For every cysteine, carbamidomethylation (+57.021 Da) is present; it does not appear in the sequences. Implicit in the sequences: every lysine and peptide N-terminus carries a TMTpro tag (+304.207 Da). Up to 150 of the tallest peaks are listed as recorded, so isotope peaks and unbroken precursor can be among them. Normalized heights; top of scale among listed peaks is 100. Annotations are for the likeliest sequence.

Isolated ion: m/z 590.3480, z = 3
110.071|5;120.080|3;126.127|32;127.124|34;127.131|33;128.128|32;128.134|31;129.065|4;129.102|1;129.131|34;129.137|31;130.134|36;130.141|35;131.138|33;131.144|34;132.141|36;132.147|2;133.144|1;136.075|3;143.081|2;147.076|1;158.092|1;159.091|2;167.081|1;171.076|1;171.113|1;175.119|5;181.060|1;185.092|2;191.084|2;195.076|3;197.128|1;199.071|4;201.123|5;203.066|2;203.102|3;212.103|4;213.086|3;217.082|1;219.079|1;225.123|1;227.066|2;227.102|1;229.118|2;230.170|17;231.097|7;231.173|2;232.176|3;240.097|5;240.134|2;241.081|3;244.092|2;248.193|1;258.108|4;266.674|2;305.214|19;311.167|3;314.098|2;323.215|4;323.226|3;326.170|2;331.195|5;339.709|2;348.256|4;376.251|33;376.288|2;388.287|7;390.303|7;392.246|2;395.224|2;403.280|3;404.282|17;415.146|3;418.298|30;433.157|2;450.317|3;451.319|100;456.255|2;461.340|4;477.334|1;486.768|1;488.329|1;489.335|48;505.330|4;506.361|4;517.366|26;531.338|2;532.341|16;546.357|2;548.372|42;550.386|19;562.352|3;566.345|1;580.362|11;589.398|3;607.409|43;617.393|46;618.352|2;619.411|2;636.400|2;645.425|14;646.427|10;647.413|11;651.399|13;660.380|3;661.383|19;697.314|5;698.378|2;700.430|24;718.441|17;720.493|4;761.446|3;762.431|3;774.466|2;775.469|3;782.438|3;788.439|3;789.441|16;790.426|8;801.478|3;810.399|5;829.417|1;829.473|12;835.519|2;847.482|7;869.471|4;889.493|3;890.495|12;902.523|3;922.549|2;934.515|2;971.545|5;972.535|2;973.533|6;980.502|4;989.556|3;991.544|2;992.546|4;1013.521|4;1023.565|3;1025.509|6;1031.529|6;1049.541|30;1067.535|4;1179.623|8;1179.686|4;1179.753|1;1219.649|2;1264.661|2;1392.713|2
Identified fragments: 451.32 (y1), 550.39 (y2), 607.41 (y3), 720.49 (y4), 835.52 (y5), 922.55 (y6), 376.25 (b1), 489.34 (b2), 617.39 (b3), 718.44 (b4), 847.48 (b5), 934.52 (b6), 1049.54 (b7), 1219.65 (b9), 589.40 (y3-H2O), 700.43 (b4-H2O), 829.47 (b5-H2O), 1031.53 (b7-H2O), 348.26 (a1), 461.34 (a2), 171.11 (int(LG)), 199.07 (int(ES-H2O)), 201.12 (int(DL-CO)), 203.07 (int(SD)), 203.10 (int(TE-CO)), 213.09 (int(TE-H2O)), 217.08 (int(ES)), 229.12 (int(DL)), 231.10 (int(TE)), 433.16 (int(TESD)), 305.21 (whole tag), 126.13 (tag reporter), 127.12 (tag reporter), 127.13 (tag reporter), 128.13 (tag reporter), 128.13 (tag reporter), 129.13 (tag reporter), 129.14 (tag reporter), 130.13 (tag reporter), 130.14 (tag reporter), 131.14 (tag reporter), 131.14 (tag reporter), 132.14 (tag reporter), 132.15 (tag reporter), 133.14 (tag reporter)
Putative IDs:
1. AIQTESDLGVK (99%)
Modifications: only the fixed ones
Precursor error: -0.3 ppm
Explained intensity: 62%
Cleavages seen: 10 of 10
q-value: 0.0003
Protein match: Large ribosomal subunit protein mL46 (Mrpl46, Q9EQI8)
Residues: 218-228
Precursor neutral mass: 1768.022 Da
Order taken from the database: none
Apparently also in the isolation window: VQEQLSMAEK (3+, m/z 591.00): 532.34 (b2), 580.36 (y2), 651.40 (y3), 661.38 (b3), 782.44 (y4), 789.44 (b4), 869.47 (y5), 902.52 (b5), 989.56 (b6)

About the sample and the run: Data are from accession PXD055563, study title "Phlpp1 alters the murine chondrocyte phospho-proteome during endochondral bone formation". Sample: Mus musculus. Sample conditions: material: chondrocytes; extract: total protein (unenriched); fraction: 02. Digested with trypsin. MS/MS acquired on Orbitrap Fusion Lumos.